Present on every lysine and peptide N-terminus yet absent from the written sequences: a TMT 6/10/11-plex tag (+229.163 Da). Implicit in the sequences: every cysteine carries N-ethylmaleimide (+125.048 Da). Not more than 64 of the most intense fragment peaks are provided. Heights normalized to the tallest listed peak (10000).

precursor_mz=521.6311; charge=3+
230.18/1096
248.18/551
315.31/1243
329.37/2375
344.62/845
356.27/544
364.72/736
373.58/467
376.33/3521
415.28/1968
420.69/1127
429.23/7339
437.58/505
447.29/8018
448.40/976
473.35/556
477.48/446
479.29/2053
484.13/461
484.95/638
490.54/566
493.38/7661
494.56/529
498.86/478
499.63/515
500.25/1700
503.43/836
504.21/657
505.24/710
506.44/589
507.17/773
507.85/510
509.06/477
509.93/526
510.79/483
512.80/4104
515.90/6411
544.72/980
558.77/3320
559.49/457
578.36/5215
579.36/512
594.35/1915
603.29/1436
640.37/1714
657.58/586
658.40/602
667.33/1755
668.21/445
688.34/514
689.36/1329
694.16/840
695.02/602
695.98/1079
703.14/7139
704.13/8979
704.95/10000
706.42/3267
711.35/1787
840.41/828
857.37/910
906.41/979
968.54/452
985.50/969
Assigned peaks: y(1) +K (376.33), y(2) +A (447.29), y(3) +M (578.36), y(4) +Q (706.42), y(6) +AE (906.41), b(4) (657.58), b(4)++ (329.37), b(5)++ +A (364.72), b(6) +E (857.37), b(7) +Q (985.50), b(7)++ (493.38), b(8)++ +M (558.77), b(9)++ +A (594.35), y(4)-H2O (688.34), y(4)-NH3 (689.36), b(4)-NH3 (640.37), b(7)-NH3 (968.54), a(3) (500.25), b(6)-NH3++ or b(6)-H2O++ (420.69), b(6)++ or a(2) (429.23), precursor-H2O+++ (515.90), y(2) M+1 (448.40), y(3) M+1 (579.36)
Assignment: ARAEAEQMAK
Confidence in the match: 0.99
PTMs: only the fixed ones
Monoisotopic mass: 1561.8652 Da
Precursor error: +4.0 ppm
Bonds covered: 6 of 9
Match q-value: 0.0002
Neutral mass: 1561.871 Da

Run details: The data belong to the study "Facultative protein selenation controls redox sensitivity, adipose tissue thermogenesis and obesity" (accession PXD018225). Species: Mus musculus. Protease for the digest: trypsin. Data were collected with CID fragmentation on LTQ Orbitrap Velos. MS2 resolution: low (0.5 m/z tolerance).